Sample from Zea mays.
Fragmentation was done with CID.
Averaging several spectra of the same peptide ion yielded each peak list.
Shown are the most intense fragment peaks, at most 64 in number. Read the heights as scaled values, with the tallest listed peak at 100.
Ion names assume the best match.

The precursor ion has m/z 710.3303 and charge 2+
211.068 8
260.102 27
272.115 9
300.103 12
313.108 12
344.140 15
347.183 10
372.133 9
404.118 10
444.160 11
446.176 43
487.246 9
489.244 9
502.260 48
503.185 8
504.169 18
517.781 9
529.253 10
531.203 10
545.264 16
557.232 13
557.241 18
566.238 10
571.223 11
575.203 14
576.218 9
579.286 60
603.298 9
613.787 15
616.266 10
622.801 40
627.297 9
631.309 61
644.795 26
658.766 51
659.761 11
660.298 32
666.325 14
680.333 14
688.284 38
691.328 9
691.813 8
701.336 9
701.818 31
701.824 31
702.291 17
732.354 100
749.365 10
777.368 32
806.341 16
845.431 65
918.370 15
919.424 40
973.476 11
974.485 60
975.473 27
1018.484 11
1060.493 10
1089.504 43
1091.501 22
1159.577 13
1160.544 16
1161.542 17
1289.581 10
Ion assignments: 502.26 (y4), 631.31 (y5), 732.35 (y6), 845.43 (y7), 974.49 (y8), 1089.50 (y9), 545.26 (y9(2+)), 1160.54 (y10), 644.80 (y12(2+)), 260.10 (b3), 446.18 (b5), 575.20 (b6), 688.28 (b7), 918.37 (b9), 660.30 (a7), 701.82 (prec-NH3(2+)), 975.47 (y8 iso1), 1161.54 (y10 iso1)
Call: MGAADELTEQQAR (confidence 0.99)
Monoisotopic mass: 1418.6460 Da
Matched intensity: 49%
Backbone bonds with an ion: 8 of 12
Stretches of unproven order: G2-A3, Q10-R13